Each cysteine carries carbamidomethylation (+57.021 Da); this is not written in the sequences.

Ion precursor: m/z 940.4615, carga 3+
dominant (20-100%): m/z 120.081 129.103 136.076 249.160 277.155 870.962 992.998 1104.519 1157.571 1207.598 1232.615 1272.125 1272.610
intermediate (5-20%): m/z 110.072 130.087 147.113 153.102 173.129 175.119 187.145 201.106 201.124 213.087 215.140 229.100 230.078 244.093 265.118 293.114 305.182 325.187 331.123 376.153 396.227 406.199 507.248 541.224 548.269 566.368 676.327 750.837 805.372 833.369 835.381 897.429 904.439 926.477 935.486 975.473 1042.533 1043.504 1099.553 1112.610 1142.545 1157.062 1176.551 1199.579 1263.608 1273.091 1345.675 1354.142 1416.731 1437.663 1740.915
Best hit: IYETDNVDEPLNAIKEAVEQNESAK
Assignment confidence: very high, 99%
Formula: C120H191N31O47
Precursor error: +4.2 ppm
Intensity explained: 75%
Bond coverage: 18 of 24
Source protein: Hexose transporter 1 (HT1, Q7KWJ5)
Position in protein: 252-276
Taxon: Plasmodium falciparum
Precursor neutral mass: 2818.363 Da
Order not fixed by the main ion series: I1-Y2, P10-N12, A13-I14, N21-E22, S23-A24
Fragment ions: y1-H2O 129.10, y1-NH3 130.09, imm(Y) 136.08, y1 147.11, y2-NH3 201.12, internal DN 230.08, internal NE 244.09, a2 249.16, internal YE-CO 265.12, b2 277.16, internal YE 293.11, y3 305.18, internal PLN 325.19, internal TDN 331.12, internal PLNA 396.23, b3 406.20, b4 507.25, y5 548.27, y6 676.33, y7 805.37, b7 835.38, y16++ 870.96, y8 904.44, y17-H2O++ 926.48, y17++ 935.49, y9 975.47, y18++ 993.00, y19++ 1042.53, y20++ 1099.55, y10 1104.52, y21++ 1157.06, y21++ M+1 1157.57, y22++ 1207.60, y11 1232.62, y23-NH3++ 1263.61, y13 1416.73, y16 1740.92

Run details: The sample material stems from Plasmodium falciparum 3D7. Sample details: strain: 3D7; material: gametocytes; extract: acid-extracted histones, in-gel digest. Digestion of the proteins employed trypsin. Instrument | Q Exactive Plus.